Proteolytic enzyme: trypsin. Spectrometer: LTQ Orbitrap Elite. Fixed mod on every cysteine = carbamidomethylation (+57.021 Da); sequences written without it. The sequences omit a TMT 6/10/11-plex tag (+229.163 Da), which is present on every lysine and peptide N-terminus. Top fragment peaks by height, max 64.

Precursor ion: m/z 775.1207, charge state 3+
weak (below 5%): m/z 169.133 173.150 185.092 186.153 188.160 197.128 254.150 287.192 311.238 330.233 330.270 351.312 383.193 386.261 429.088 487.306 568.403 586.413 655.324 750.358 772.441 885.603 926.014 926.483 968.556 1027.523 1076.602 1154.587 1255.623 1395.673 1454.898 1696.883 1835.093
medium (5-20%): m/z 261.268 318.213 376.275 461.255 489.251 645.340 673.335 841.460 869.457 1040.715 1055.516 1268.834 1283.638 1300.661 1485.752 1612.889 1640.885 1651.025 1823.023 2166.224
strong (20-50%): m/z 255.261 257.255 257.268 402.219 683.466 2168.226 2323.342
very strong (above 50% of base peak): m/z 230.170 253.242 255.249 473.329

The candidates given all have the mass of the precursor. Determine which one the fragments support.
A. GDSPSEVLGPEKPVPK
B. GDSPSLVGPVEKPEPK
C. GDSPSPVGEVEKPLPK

The peptide is GDSPSPVGEVEKPLPK (C). Matched b and y ions by option: 9 for A, 9 for B and 20 for C.

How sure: secure
Ion assignments: {"230.170": "whole tag", "254.150": "int PVG", "287.192": "b1", "376.275": "y1", "383.193": "int PVGE", "402.219": "b2", "461.255": "a3", "473.329": "y2", "489.251": "b3", "568.403": "y3-H2O", "586.413": "y3", "645.340": "a5", "655.324": "b5-H2O", "673.335": "b5", "683.466": "y4", "841.460": "a7", "869.457": "b7", "926.014": "b14²⁺", "926.483": "b8", "1027.523": "a9", "1040.715": "y5", "1055.516": "b9", "1154.587": "b10", "1268.834": "y7", "1283.638": "b11", "1454.898": "y9", "1612.889": "a12", "1640.885": "b12", "1651.025": "y11", "1835.093": "y13", "2323.342": "precursor"}